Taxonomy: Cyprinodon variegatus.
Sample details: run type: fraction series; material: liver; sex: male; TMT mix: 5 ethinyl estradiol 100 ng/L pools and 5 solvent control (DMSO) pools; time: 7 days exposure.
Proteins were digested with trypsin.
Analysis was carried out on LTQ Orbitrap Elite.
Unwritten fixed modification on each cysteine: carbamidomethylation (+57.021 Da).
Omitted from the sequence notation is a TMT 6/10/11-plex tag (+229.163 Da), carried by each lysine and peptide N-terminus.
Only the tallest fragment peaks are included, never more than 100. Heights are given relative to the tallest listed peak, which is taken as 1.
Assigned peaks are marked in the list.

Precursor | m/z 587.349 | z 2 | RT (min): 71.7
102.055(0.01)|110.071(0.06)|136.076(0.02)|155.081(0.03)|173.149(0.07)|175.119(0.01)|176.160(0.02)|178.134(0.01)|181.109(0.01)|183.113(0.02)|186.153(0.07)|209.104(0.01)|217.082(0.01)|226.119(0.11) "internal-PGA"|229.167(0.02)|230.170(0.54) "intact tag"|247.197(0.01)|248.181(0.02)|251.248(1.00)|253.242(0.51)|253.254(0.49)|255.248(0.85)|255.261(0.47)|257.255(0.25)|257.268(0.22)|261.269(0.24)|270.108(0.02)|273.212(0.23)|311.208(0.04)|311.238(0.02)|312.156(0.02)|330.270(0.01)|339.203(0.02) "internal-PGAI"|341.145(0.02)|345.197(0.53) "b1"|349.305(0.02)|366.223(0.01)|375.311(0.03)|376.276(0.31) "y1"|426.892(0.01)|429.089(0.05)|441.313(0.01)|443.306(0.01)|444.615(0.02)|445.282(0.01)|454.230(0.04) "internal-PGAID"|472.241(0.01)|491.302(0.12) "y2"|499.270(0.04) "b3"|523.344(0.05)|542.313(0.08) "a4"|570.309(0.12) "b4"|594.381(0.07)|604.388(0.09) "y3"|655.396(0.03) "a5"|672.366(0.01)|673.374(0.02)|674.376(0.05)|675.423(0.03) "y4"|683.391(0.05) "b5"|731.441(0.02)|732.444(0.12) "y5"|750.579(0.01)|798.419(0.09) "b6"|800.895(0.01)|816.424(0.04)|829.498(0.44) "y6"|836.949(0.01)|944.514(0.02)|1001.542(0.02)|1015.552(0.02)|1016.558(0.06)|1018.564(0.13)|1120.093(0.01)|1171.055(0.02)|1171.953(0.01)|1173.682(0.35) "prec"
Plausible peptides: {"DPGAIDK": "99%"}
Bond coverage: 6 of 6 | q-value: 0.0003 | From protein: Protein S100 (A0A3Q2EBS5) | Observed mass: 1172.683 Da